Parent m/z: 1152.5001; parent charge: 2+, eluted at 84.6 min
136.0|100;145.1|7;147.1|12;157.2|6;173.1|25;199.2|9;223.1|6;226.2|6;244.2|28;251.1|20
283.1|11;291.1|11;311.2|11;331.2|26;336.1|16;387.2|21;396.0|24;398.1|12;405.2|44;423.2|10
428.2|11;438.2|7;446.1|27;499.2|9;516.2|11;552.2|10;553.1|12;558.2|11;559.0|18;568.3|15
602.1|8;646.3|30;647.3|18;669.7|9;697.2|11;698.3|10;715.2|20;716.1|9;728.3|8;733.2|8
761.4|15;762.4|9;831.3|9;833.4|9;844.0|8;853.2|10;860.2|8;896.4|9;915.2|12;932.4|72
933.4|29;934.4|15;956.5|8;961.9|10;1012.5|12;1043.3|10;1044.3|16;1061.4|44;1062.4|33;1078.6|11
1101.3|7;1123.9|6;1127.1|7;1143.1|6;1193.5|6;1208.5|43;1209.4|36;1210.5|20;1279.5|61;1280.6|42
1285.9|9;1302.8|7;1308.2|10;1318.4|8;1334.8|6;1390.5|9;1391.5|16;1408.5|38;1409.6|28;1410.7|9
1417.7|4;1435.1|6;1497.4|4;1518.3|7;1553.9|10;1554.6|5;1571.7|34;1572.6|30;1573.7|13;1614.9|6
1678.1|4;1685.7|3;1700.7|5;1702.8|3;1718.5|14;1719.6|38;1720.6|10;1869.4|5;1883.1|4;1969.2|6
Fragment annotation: 136.0: imm Y | 145.1: a2 | 147.1: y1 | 173.1: b2 | 226.2: y2-H2O | 244.2: y2 | 331.2: y3 | 336.1: b3 | 405.2: b4-H2O | 423.2: b4 | 428.2: y4-H2O | 446.1: y4 | 558.2: a5 | 568.3: b5-H2O | 646.3: y6 | 733.2: b6 | 761.4: y7 | 762.4: y7 iso1 | 896.4: b7 | 932.4: y9 | 933.4: y9 iso1 | 1043.3: y10-H2O | 1044.3: y10-NH3 | 1061.4: y10 | 1062.4: y10 iso1 | 1078.6: b9-H2O | 1208.5: y11 | 1209.4: y11 iso1 | 1279.5: y12 | 1280.6: y12 iso1 | 1390.5: y13-H2O | 1391.5: y13-NH3 | 1408.5: y13 | 1409.6: y13 iso1 | 1554.6: y14-NH3 | 1571.7: y14 | 1572.6: y14 iso1 | 1700.7: y15-H2O
Likeliest peptide: TAYSYFYEAFEGNDSIDSPK
Conf.: 99%
Modified residues: none; Formula: C105H142N22O37; Calculated monoisotopic mass: 2302.9906 Da; Precursor mass error: -2.2 ppm; Explained intensity: 61%; Order not shown by the fragments: T1-A2, Y5-F6, G12-N13, S15-I16

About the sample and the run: Material from Xenopus laevis was analysed. Sample conditions: material: egg extract; extract: biotinylated H3.3 N-terminal tail peptide pull-down, streptavidin beads. Proteins were subjected to digestion with trypsin. How were the spectra acquired? On Orbitrap Fusion, using HCD. Low-resolution MS/MS; allow 0.5 m/z on fragment masses.